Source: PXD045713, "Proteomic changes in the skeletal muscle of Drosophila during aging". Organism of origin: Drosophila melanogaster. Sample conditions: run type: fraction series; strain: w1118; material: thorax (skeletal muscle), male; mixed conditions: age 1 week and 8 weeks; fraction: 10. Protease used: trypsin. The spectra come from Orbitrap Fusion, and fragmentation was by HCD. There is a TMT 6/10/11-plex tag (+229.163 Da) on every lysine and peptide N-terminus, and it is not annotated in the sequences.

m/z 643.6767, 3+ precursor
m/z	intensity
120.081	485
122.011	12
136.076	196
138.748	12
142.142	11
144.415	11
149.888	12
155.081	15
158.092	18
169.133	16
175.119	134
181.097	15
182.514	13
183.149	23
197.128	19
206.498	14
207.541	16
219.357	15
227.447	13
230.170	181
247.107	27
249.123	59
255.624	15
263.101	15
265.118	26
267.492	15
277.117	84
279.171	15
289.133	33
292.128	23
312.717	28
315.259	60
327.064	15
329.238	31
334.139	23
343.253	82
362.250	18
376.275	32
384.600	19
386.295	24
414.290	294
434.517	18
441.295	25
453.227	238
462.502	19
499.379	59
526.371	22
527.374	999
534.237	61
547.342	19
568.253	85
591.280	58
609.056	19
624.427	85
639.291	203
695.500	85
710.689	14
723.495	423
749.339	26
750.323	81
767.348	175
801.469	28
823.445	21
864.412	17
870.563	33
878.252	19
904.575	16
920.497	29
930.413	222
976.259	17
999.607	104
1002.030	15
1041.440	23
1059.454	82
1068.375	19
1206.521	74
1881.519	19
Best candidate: IALPVFEYQADFMR [99%]
PTMs: only the fixed ones; Elemental formula: C88[13C]4H138N19[15N]O23S; Calculated monoisotopic mass: 1928.0069 Da; Mass error: +0.7 ppm; Matched intensity: 84%; Protein: ATP-dependent RNA helicase DHX15 homolog (Dhx15, Q7K3M5); Residues: 70-83; Taxon: Drosophila melanogaster; Neutral mass: 1928.008 Da; Order not shown by the fragments: F12-M13
Peak identities: 175.119 y1; 453.227 y3; 568.253 y4; 639.291 y5; 767.348 y6; 930.413 y7; 1059.454 y8; 1206.521 y9; 343.253 b1; 414.290 b2; 527.374 b3; 624.427 b4; 723.495 b5; 870.563 b6; 999.607 b7; 158.092 y1-17; 289.133 y2-17; 749.339 y6-18; 750.323 y6-17; 1041.440 y8-18; 315.259 a1; 386.295 a2; 499.379 a3; 695.500 a5; 169.133 PV-28 internal; 197.128 PV internal; 249.123 FE-28 internal; 263.101 DF internal; 277.117 FE internal; 292.128 YQ internal; 334.139 ADF internal; 120.081 immonium F; 136.076 immonium Y; 230.170 intact tag